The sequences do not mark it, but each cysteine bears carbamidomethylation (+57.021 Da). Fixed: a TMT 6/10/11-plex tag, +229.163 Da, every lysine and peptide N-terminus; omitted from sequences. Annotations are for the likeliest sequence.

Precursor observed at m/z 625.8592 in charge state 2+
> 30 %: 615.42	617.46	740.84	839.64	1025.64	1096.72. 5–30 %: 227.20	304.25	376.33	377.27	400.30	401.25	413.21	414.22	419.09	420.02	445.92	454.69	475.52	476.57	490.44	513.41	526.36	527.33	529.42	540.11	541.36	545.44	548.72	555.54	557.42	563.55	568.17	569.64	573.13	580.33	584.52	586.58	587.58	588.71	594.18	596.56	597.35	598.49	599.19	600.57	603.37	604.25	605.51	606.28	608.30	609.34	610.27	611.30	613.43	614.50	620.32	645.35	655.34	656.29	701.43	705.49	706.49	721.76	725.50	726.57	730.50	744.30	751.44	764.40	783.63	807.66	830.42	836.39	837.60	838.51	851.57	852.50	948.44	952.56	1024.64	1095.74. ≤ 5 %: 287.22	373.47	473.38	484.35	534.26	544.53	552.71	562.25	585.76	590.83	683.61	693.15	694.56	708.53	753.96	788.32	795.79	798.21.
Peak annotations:
mz,ion
838.51,b6
1095.74,b8
725.50,b5
596.56,b4
655.34,y5
227.20,y2
400.30,b2
526.36,y4
1024.64,b7
413.21,y3
656.29,y5 iso1
851.57,y7
287.22,b1
Putative IDs:
1) GIPVELWAH [90%]
Error: +1.3 ppm | Intensity explained: 14% | Bonds covered: 7 of 8 | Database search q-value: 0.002 | Protein: HEAT repeat-containing protein 1 (HEATR1, Q9H583) | Position in protein: 762-770 | Protein's organism: Homo sapiens | Neutral mass: 1249.704 Da | Specificity: one end was not made by the enzyme | Stretches of unproven order: P3-V4

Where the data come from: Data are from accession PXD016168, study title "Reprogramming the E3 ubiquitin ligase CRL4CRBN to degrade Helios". Taxon: Homo sapiens. Digestion was done with trypsin. Spectra were recorded on Orbitrap Fusion Lumos using CID fragmentation. The fragment scans are low resolution (about ±0.5 m/z).